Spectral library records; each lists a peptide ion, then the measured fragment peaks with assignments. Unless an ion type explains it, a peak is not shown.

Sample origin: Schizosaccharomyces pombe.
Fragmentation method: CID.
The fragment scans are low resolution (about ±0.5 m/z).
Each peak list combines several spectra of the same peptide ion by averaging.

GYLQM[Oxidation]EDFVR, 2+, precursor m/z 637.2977
193.10	5	a2
221.10	8	b2
274.20	10	y2
334.20	9	b3
421.20	22	y3
422.30	4	y3 isotope
461.80	22	y7-H2O²⁺
470.80	23	y7²⁺
527.30	100	y8²⁺
536.30	22	y4
537.30	4	y4 isotope
591.30	5	b5-H2O
608.80	5	y9²⁺
609.30	17	b5
628.10	32	parent-H2O²⁺
665.30	31	y5
666.40	5	y5 isotope
720.30	4	b6-H2O
721.20	4	b6-NH3
812.30	66	y6
813.40	18	y6 isotope
853.30	10	b7
922.40	7	y7-H2O
940.40	42	y7
941.40	12	y7 isotope
1000.30	10	b8
1001.40	4	b8 isotope
1053.50	12	y8
1054.50	4	y8 isotope
1081.40	6	b9-H2O
1099.40	28	b9
1100.50	12	b9 isotope
How sure: 0.99

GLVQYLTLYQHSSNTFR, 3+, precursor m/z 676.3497
424.90	8	y7²⁺
537.30	5	y4
561.40	12	b5 or y9-H2O²⁺
570.40	85	y9²⁺
619.90	32	y15³⁺
624.30	8	y5
627.20	30	y10²⁺
650.00	9	b11-H2O²⁺
711.40	9	y6
734.10	44	y12²⁺
775.40	7	b7
815.60	77	y13²⁺
848.30	6	y7
870.70	22	y14-H2O²⁺ or b8-H2O
879.70	100	y14²⁺
888.30	13	b8
929.20	22	y15²⁺
How sure: 0.99

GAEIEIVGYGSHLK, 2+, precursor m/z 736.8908
397.30	4	y3
482.30	8	b5-H2O
484.30	15	y4
500.30	9	b5
541.30	27	y5
542.40	6	y5 isotope
585.30	5	a6
595.40	5	b6-H2O
599.30	9	y11-H2O²⁺
608.30	13	y11²⁺
613.30	16	b6
672.80	7	y12²⁺
694.30	7	b7-H2O
704.50	28	y6
705.40	11	y6 isotope
712.40	24	b7
713.30	6	b7 isotope
728.10	18	parent-H2O²⁺
761.30	100	y7
762.40	29	y7 isotope
769.40	8	b8
842.50	4	y8-H2O
860.50	69	y8
861.40	24	y8 isotope
914.30	4	b9-H2O
932.30	10	b9
973.50	37	y9
974.50	14	y9 isotope
989.60	8	b10
1084.50	4	y10-H2O
1102.50	30	y10
1103.60	15	y10 isotope
1195.70	4	b12-H2O
1213.50	8	b12
1214.60	4	b12 isotope
1215.70	4	y11
1326.60	16	b13
1327.60	10	b13 isotope
How sure: 0.99

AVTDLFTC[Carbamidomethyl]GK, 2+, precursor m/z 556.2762
272.20	3	b3
364.30	8	y3
387.10	4	b4
465.20	18	y4
471.30	20	y8²⁺
482.30	4	b5-H2O
500.30	15	b5
520.70	9	y9²⁺
547.20	100	parent-H2O²⁺
612.20	31	y5
629.40	3	b6-H2O
647.30	11	b6
725.50	10	y6
730.40	3	b7-H2O
748.40	4	b7
840.40	8	y7
941.40	37	y8
942.50	5	y8 isotope
How sure: 0.99